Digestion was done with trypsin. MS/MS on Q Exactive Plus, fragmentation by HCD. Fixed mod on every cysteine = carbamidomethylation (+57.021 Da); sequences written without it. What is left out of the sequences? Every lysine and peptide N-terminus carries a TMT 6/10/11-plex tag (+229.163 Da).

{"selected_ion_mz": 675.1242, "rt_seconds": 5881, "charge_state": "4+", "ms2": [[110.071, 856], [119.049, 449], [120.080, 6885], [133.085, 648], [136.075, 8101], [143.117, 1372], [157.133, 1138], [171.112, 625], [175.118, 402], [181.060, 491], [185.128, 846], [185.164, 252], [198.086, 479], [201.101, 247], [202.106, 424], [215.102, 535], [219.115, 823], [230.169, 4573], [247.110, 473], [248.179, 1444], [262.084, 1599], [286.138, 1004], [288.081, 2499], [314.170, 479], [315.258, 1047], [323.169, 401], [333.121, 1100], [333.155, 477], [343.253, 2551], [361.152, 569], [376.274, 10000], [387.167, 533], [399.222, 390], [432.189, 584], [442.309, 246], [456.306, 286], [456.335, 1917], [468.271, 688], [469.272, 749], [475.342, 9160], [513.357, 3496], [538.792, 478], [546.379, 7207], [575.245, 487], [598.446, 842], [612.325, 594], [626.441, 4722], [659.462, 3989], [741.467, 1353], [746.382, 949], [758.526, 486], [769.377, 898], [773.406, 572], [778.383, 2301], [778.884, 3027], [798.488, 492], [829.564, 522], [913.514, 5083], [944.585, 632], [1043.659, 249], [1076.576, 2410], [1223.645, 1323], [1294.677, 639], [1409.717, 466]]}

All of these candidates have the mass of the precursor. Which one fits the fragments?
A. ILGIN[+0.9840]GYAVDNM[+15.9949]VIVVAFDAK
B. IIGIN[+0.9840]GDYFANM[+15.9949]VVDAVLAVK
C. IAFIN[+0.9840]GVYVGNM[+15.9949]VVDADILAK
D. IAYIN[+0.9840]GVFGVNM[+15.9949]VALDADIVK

Chosen: B (IIGIN[+0.9840]GDYFANM[+15.9949]VVDAVLAVK).

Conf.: near certain, 99%
Peak labels:
y1+: 376.274
y2+: 475.342
y3+: 546.379
y4+: 659.462
y5+: 758.526
y6+: 829.564
y7+: 944.585
y8+: 1043.659
b1+: 343.253
b2+: 456.335
b3+: 513.357
b4+: 626.441
b5+: 741.467
b6+: 798.488
b7+: 913.514
b8+: 1076.576
b9+: 1223.645
b10+: 1294.677
a1+: 315.258
a4+: 598.446
IG-CO internal: 143.117
LA-CO internal: 157.133
IG internal: 171.112
LA internal: 185.128
VD internal: 215.102
M[+15.9949]V-CO internal: 219.115
M[+15.9949]V internal: 247.110
NM[+15.9949] internal: 262.084
GIN[+0.9840] internal: 286.138
N[+0.9840]GD internal: 288.081
VVD internal: 314.170
ANM[+15.9949] internal: 333.121
FAN internal: 333.155
NM[+15.9949]V internal: 361.152
IGIN[+0.9840] internal: 399.222
ANM[+15.9949]V internal: 432.189
imm(F): 120.080
imm(Y): 136.075
cleaved tag: 230.169